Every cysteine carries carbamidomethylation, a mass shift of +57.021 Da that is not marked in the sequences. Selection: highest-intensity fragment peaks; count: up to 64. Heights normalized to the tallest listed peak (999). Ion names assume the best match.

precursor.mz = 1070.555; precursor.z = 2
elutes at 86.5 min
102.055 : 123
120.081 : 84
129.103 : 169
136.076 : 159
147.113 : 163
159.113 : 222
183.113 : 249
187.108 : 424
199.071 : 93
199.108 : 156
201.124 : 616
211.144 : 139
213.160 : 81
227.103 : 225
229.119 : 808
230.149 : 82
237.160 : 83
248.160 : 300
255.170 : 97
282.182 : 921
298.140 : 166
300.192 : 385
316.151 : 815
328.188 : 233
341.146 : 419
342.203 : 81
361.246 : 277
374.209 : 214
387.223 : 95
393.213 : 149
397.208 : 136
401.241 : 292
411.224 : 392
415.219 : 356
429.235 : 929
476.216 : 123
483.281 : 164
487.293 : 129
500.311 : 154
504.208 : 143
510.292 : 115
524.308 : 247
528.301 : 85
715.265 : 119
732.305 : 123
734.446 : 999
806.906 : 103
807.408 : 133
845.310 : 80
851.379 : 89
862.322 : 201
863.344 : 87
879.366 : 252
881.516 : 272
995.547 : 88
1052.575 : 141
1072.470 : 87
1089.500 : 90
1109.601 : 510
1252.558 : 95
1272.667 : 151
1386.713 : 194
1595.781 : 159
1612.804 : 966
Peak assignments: 147.113 [y1+], 248.160 [y2+], 361.246 [y3+], 524.308 [y4+], 734.446 [y6+], 881.516 [y7+], 1052.575 [y9+], 1109.601 [y10+], 1272.667 [y11+], 1386.713 [y12+], 1612.804 [y14+], 806.906 [y14++], 201.124 [b2+], 300.192 [b3+], 429.235 [b4+], 528.301 [b5+], 129.103 [y1-H2O+], 230.149 [y2-H2O+], 1595.781 [y14-NH3+], 183.113 [b2-H2O+], 282.182 [b3-H2O+], 411.224 [b4-H2O+], 510.292 [b5-H2O+], 401.241 [a4+], 500.311 [a5+], 159.113 [internal SV-CO], 187.108 [internal SV], 199.108 [internal PE-CO], 211.144 [internal PL], 227.103 [internal PE], 229.119 [internal VE], 298.140 [internal SVE-H2O], 316.151 [internal SVE], 328.188 [internal VEV], 341.146 [internal PEN], 374.209 [internal PLY], 415.219 [internal SVEV], 487.293 [internal PLYL], 504.208 [internal PENY], 102.055 [imm E], 120.081 [imm F], 136.076 [imm Y], 807.408 [y14++ 13C]
Best hit: LSVEVPENYGGNFPLYLTK (secure)
Modified residues: none | Monoisotopic mass: 2139.0888 Da | Share of listed intensity explained: 85% | Bonds covered: 14 of 18

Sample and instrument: Species of origin: Homo sapiens. Sample details: material: kidney tissue; method: LC-MS/MS, Q Exactive HF. Dissociation method: HCD.